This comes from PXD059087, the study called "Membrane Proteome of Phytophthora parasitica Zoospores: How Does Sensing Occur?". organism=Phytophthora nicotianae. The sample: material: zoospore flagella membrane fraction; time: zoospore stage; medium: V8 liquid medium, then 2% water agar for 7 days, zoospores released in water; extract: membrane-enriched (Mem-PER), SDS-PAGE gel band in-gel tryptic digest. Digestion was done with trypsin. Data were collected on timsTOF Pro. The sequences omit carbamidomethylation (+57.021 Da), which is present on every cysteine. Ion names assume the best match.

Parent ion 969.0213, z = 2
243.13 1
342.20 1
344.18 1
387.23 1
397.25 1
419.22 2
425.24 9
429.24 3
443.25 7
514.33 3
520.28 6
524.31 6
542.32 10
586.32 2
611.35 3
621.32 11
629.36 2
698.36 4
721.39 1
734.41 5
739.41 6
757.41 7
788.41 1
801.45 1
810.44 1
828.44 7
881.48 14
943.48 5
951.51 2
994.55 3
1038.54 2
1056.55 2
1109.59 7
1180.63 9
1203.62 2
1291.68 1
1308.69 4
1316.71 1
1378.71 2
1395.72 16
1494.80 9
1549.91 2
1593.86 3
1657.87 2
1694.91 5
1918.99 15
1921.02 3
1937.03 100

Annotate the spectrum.
y4 = 419.22, y5 +T = 520.28, y6 +T = 621.32, y7 +I = 734.41, y8 +F = 881.48, y9 +I = 994.55, y10 +D = 1109.59, y11 +A = 1180.63, y12 +Q = 1308.69, y13 +S = 1395.72, y13^2 = 698.36, y14 +V = 1494.80, y15 +V = 1593.86, y16 +T = 1694.91, b2 +LE = 243.13, b3 +T = 344.18, b4 +V = 443.25, b5 +V = 542.32, b6 +S = 629.36, b7 +Q = 757.41, b8 +A = 828.44, b9 +D = 943.48, b10 +I = 1056.55, b11 +F = 1203.62, b12 +I = 1316.71, y13-NH3 = 1378.71, b4-H2O = 425.24, b5-H2O = 524.31, b6-H2O = 611.35, b7-H2O = 739.41, b8-H2O = 810.44, b10-H2O = 1038.54, a5 = 514.33, precursor = 1937.03, int(ETVV) = 429.24

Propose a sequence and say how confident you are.
LETVVSQADIFITTTGNK (99%)